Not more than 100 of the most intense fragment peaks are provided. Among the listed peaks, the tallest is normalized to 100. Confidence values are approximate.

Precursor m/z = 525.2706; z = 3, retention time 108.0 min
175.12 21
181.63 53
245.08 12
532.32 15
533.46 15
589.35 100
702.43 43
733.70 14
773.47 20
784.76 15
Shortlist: {"NAAASAADEALGMILR": "good, 90%"}
PTMs: none | Mass error: -1.9 ppm | Backbone bonds with an ion: 5 of 15 | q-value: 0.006 | Precursor neutral mass: 1572.790 Da | Order taken from the database: N1-E9, M13-L15
Peak assignments: [(589.35, "y5"), (702.43, "y6"), (175.12, "y1"), (773.47, "y7"), (532.32, "y4"), (245.08, "int(DE)")]

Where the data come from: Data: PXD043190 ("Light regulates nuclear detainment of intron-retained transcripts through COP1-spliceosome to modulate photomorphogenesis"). The sample is from Arabidopsis thaliana. Sample details: genotype: DCS3 overexpression (HA tag); treatment: immunoprecipitation bait DCS3 (HA tag). Peptides were generated by digestion with trypsin. Fragment spectra were generated by HCD and measured on Orbitrap Fusion.